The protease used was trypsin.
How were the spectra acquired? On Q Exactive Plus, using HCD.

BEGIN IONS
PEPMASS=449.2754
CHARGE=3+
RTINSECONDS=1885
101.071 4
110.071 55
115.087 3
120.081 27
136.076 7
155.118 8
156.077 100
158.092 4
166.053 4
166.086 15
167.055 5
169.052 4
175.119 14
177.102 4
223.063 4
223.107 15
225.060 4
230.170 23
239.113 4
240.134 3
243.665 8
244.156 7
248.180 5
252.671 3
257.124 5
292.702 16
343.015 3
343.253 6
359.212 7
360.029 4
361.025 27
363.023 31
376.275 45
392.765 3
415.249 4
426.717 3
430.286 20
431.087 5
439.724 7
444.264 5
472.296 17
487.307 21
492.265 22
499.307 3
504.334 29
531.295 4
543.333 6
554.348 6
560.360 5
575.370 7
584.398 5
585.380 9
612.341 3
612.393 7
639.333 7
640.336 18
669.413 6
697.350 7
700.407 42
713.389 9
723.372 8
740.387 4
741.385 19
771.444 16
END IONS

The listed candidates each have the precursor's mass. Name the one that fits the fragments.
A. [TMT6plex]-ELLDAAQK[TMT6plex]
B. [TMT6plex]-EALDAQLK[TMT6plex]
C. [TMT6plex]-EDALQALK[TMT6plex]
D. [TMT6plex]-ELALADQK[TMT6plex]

Result: A, [TMT6plex]-ELLDAAQK[TMT6plex].

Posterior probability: 0.99
Peak labels:
- immonium Q, 101.071
- cleaved tag, 230.170
- y2-17^2, 244.156
- y2^2, 252.671
- b1, 359.212
- y1, 376.275
- b2, 472.296
- y2-17, 487.307
- y2, 504.334
- y3, 575.370
- b3, 585.380
- b4, 700.407
- b5, 771.444